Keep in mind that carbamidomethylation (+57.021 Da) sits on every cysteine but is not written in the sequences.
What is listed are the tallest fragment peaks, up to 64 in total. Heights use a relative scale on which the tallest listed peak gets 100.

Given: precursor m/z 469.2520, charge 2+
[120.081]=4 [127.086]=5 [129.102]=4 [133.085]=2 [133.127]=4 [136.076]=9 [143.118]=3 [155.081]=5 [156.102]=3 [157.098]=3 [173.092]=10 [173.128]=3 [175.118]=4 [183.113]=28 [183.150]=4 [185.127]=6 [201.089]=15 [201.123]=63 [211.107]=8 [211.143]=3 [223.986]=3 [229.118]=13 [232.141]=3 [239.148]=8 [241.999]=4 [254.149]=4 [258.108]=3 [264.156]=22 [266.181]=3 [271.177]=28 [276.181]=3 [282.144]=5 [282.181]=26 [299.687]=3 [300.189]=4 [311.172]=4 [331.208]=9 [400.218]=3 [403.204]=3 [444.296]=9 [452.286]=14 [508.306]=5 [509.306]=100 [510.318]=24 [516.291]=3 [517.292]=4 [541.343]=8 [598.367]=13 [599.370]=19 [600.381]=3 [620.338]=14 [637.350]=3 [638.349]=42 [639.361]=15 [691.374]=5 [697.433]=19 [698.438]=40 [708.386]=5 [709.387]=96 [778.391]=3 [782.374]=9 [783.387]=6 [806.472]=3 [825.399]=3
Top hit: EVAEGGLPR[Label:13C(6)15N(4)] [0.99]
PTMs: a heavy SILAC label on R9
Chemical formula: C33[13C]6H66N8[15N]4O14
Calculated mass: 936.4904 Da
Error: -1.0 ppm
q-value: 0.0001
Protein: Spindlin interactor and repressor of chromatin-binding protein (SPINDOC, Q9BUA3)
Assignments:
173.092,internal-AE-CO
183.150,internal-LP-CO
185.127,y1
201.089,internal-AE
201.123,a2
211.107,b2-H2O
211.143,internal-LP
229.118,b2
258.108,internal-AEG
282.144,b3-H2O
282.181,y2
452.286,y4
509.306,y5
620.338,y6-H2O
638.349,y6
691.374,y7-H2O
709.387,y7

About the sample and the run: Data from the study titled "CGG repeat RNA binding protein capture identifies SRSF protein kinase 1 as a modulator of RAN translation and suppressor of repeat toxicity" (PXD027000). The sample material stems from Homo sapiens. Sample details: strain: HEK293T; material: cells; extract: FLAG pull-down of PP7-tagged RNA. Digested with trypsin. These are HCD spectra acquired on Orbitrap Fusion.